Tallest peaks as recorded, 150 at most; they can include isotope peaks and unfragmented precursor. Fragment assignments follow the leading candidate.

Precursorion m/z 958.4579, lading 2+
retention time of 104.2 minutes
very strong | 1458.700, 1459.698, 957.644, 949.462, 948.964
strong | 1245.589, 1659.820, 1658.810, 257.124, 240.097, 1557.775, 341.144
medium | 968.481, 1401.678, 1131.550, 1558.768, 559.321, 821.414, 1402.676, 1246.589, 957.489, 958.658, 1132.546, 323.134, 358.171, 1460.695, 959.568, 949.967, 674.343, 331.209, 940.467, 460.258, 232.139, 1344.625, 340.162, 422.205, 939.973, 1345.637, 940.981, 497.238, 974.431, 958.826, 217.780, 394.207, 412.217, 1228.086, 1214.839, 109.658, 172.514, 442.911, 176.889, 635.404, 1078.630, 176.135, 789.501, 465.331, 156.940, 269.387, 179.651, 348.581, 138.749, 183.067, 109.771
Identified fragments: 232.139 y2+ +GR, 331.209 y3+ +V, 460.258 y4+ +E, 559.321 y5+ +V, 674.343 y6+ +D, 821.414 y7+ +F, 968.481 y8+ +F, 1131.550 y9+ +Y, 1245.589 y10+ +N, 1401.678 y12+ +GV, 1458.700 y13+ +G, 1557.775 y14+ +V, 1658.810 y15+ +T, 257.124 b2+ +QQ, 358.171 b3+ +T, 240.097 b2-NH3+, 340.162 b3-H2O+, 341.144 b3-NH3+, 497.238 b5-NH3+, 948.964 parent-H2O++, 949.462 parent-H2O++ M+1, 949.967 parent-H2O++ M+2, 1132.546 y9+ M+1, 1246.589 y10+ M+1, 1402.676 y12+ M+1, 1459.698 y13+ M+1, 1460.695 y13+ M+2, 1558.768 y14+ M+1, 1659.820 y15+ M+1
Peptide candidates:
- QQTVGGVNYFFDVEVGR picked at isotope +1, probability 0.90
Mods: none | Molecular formula: C86H127N23O27 | Monoisotopic mass: 1913.9272 Da | Share of listed intensity explained: 72% | Protein: Cystatin-SN (CST1, P01037) | Residues: 75-91 | Precursor neutral mass: 1914.901 Da (M+1 peak)

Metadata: Organism(s): Homo sapiens. Peptides were produced with trypsin as the protease. Tandem mass spectra were obtained by HCD.